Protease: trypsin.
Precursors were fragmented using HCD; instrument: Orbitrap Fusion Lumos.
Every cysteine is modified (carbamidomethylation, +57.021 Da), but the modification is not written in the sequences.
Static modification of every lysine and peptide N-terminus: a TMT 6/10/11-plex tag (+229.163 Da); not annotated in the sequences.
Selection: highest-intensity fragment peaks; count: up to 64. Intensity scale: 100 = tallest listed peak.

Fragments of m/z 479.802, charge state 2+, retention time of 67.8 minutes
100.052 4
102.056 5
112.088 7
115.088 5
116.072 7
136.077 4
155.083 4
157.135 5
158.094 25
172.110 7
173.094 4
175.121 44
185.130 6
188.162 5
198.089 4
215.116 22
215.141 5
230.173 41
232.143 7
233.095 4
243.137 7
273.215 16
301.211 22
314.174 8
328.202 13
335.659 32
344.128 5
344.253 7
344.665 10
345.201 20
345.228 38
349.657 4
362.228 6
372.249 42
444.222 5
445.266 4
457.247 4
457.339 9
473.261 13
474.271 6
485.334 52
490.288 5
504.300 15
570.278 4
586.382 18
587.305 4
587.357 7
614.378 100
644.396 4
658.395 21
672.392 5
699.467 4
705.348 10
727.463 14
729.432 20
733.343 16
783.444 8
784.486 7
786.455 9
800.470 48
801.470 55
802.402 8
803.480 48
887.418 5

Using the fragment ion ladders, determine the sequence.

With a charge of 2+, the precursor at m/z 479.802 amounts to 957.589 Da as a neutral molecule.

With water plus a proton (19.018) as the starting point, the y ladder from the C-terminus reads:
y1 175.121: +156.103 = R
y2 232.143: +57.022 = G
y3 345.228: +113.085 = L/I
y4 474.271: +129.043 = E
y5 587.357: +113.086 = L/I
y6 658.395: +71.038 = A
Delta mass, final y ion to intact peptide (MH+): 300.20 = A with the terminal +229.16

b series | from N-terminus | start H+ (1.007):
b1 301.211: +300.204 = A with the terminal +229.16
b2 372.249: +71.038 = A
b3 485.334: +113.085 = L/I
b4 614.378: +129.044 = E
b5 727.463: +113.085 = L/I
b6 784.486: +57.023 = G
Delta (MH+ - H2O - last b): 156.10 = R

Record: peptide AALELGR, matched; mass 957.581 Da, calculated. Caveat: nothing in these steps tells L from I.

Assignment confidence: 0.99
Assigned peaks:
imm(E)	102.056
imm(R-17)	112.088
AL-28 internal	157.135
y1-17	158.094
y1	175.121
AL internal	185.130
y2-17	215.116
LE-28 internal	215.141
cleaved tag	230.173
y2	232.143
LE internal	243.137
a1	273.215
b1	301.211
ALE internal	314.174
y3-17	328.202
a2	344.253
y3	345.228
b2	372.249
y4-17	457.247
a3	457.339
y4	474.271
b3	485.334
a4	586.382
y5	587.357
b4	614.378
y6	658.395
a5	699.467
b5	727.463
b6	784.486